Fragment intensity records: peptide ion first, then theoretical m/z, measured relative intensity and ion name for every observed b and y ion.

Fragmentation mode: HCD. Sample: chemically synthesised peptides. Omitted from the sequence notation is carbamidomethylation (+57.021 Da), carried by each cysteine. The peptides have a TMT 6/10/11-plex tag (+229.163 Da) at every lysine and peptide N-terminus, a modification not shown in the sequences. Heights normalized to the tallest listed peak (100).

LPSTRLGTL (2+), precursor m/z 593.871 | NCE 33
* 132.102 2% "y1"
* 233.150 5% "y2"
* 290.171 1% "y3"
* 343.254 86% "b1"
* 392.748 12% "b5^2"
* 422.748 2% "y8^2"
* 449.290 2% "b6^2"
* 477.800 2% "b7^2"
* 527.339 3% "b3"
* 528.324 8% "b8^2"
* 628.387 2% "b4"
* 660.404 2% "y6"
* 747.436 2% "y7"
* 844.489 100% "y8"

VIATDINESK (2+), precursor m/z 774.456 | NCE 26
* 329.239 90% "b1"
* 376.276 12% "y1"
* 442.323 61% "b2"
* 463.308 41% "y2"
* 513.360 45% "b3"
* 592.350 6% "y3"
* 614.407 8% "b4"
* 706.393 22% "y4"
* 729.434 100% "b5"
* 819.477 94% "y5"
* 842.518 25% "b6"
* 934.504 10% "y6"
* 956.561 8% "b7"
* 1035.552 48% "y7"
* 1085.604 44% "b8"
* 1106.589 57% "y8"
* 1172.636 8% "b9"
* 1219.673 82% "y9"

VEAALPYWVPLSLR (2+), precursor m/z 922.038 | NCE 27
* 175.119 11% "y1"
* 329.239 31% "b1"
* 375.235 2% "y3"
* 458.281 27% "b2"
* 529.318 19% "b3"
* 585.372 24% "y5"
* 600.355 42% "b4"
* 684.440 5% "y6"
* 713.440 100% "b5"
* 870.520 4% "y7"
* 973.556 7% "b7"
* 1033.583 2% "y8"
* 1130.636 68% "y9"
* 1159.635 5% "b8"
* 1243.720 12% "y10"
* 1258.703 14% "b9"
* 1314.757 7% "y11"
* 1385.794 9% "y12"
* 1514.837 11% "y13"

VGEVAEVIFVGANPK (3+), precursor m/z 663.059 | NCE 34
* 237.168 6% "y2^2"
* 294.189 2% "y3^2"
* 376.276 16% "y1"
* 386.260 1% "b2"
* 473.328 100% "y2"
* 481.287 1% "y7^2"
* 515.303 3% "b3"
* 587.371 24% "y3"
* 614.371 9% "b4"
* 658.409 13% "y4"
* 685.408 10% "b5"
* 715.430 55% "y5"
* 814.451 58% "b6"
* 913.519 63% "b7"
* 961.567 9% "y7"
* 1026.603 32% "b8"
* 1074.651 1% "y8"
* 1173.672 9% "b9"
* 1272.740 2% "b10"

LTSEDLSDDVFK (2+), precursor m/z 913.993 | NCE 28
* 343.254 55% "b1"
* 376.276 52% "y1"
* 444.302 32% "b2"
* 523.344 48% "y2"
* 531.334 10% "b3"
* 622.413 90% "y3"
* 660.377 32% "b4"
* 737.440 77% "y4"
* 775.404 100% "b5"
* 852.466 13% "y5"
* 888.488 26% "b6"
* 939.498 29% "y6"
* 975.520 13% "b7"
* 1052.583 74% "y7"
* 1090.547 48% "b8"
* 1167.609 19% "y8"
* 1205.573 71% "b9"
* 1296.652 6% "y9"
* 1304.642 19% "b10"
* 1383.684 13% "y10"
* 1451.710 13% "b11"
* 1484.732 16% "y11"

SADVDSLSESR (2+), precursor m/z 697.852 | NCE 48
* 175.119 83% "y1"
* 262.151 65% "y2"
* 317.202 37% "b1"
* 388.239 18% "b2"
* 391.194 7% "y3"
* 478.226 10% "y4"
* 503.266 100% "b3"
* 591.310 6% "y5"
* 602.335 19% "b4"
* 678.342 48% "y6"
* 717.362 63% "b5"
* 793.369 3% "y7"
* 804.394 24% "b6"
* 892.437 11% "y8"
* 917.478 2% "b7"
* 1004.510 1% "b8"
* 1007.464 1% "y9"
* 1078.501 1% "y10"

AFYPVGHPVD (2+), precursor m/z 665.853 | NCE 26
* 233.113 3% "y2"
* 301.207 5% "b1"
* 330.166 80% "y3"
* 448.276 4% "b2"
* 467.225 5% "y4"
* 501.274 65% "b7^2"
* 524.246 6% "y5"
* 549.800 13% "b8^2"
* 599.335 52% "b9^2"
* 611.339 25% "b3"
* 720.367 5% "y7"
* 807.460 22% "b5"
* 864.482 61% "b6"
* 1001.541 100% "b7"

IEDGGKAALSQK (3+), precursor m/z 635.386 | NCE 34
* 343.254 22% "b1"
* 376.276 22% "y1"
* 472.297 17% "b2"
* 504.334 9% "y2"
* 529.816 12% "b6^2"
* 565.335 11% "b7^2"
* 587.324 81% "b3"
* 591.366 29% "y3"
* 600.853 26% "b8^2"
* 630.906 4% "y8^2"
* 657.395 14% "b9^2"
* 659.416 100% "y9^2"
* 700.911 6% "b10^2"
* 704.450 16% "y4"
* 716.930 14% "y10^2"
* 764.940 7% "b11^2"
* 775.488 8% "y5"
* 781.451 20% "y11^2"
* 846.525 8% "y6"

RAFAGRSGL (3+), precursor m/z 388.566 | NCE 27
* 132.102 29% "y1"
* 189.123 19% "y2"
* 193.639 40% "b1^2"
* 229.158 15% "b2^2"
* 276.155 6% "y3"
* 280.661 10% "y6^2"
* 338.211 6% "b4^2"
* 366.721 13% "b5^2"
* 489.278 98% "y5"
* 560.315 100% "y6"
* 707.383 23% "y7"
* 778.421 13% "y8"

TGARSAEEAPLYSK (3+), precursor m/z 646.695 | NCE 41
* 308.192 23% "b4^2"
* 331.218 6% "b1"
* 351.708 6% "b5^2"
* 376.276 71% "y1"
* 388.239 6% "b2"
* 418.758 8% "y5^2"
* 451.748 34% "b7^2"
* 459.276 8% "b3"
* 463.308 100% "y2"
* 516.270 89% "b8^2"
* 551.788 44% "b9^2"
* 600.315 57% "b10^2"
* 626.371 92% "y3"
* 656.857 32% "b11^2"
* 738.388 10% "b12^2"
* 739.455 33% "y4"
* 781.904 4% "b13^2"
* 836.508 46% "y5"
* 902.489 10% "b7"
* 907.545 11% "y6"
* 1031.532 22% "b8"
* 1036.588 5% "y7"
* 1102.569 14% "b9"
* 1312.706 5% "b11"